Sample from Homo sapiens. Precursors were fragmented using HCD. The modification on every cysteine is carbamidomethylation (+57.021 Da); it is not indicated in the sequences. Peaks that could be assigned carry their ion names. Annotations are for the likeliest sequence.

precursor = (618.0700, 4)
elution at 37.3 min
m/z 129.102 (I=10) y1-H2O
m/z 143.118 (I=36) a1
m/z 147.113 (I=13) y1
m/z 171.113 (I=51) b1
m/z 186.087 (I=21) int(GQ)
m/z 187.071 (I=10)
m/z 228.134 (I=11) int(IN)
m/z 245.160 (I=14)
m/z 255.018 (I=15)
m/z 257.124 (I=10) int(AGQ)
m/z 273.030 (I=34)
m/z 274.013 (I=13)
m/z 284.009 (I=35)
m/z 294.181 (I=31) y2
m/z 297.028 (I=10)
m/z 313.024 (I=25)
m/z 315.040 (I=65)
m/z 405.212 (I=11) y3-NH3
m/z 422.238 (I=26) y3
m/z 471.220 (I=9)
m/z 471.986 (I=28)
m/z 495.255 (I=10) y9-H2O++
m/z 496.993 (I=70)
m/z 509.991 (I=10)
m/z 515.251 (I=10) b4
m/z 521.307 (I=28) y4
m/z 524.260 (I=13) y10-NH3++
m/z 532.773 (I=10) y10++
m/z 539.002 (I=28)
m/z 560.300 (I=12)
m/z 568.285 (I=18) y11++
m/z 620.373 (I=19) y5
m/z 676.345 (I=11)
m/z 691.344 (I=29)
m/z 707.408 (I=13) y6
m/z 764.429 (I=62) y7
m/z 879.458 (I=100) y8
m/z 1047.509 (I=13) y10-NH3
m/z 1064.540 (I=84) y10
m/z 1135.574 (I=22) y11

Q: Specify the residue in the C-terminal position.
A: K, that is, lysine.

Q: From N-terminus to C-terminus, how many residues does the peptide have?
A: It contains 22 residues.

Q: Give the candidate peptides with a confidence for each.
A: [Acetyl]-KTENDHINLKVAGQDGSVVQFK (90%)

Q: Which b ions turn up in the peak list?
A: b1 and b4.

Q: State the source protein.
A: Small ubiquitin-related modifier 3 (SUMO3, P55854), residues 11 to 32.

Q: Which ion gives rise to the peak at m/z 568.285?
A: Peak m/z 568.285 -> y11++: the last 11 residues (AGQDGSVVQFK), charge 2+.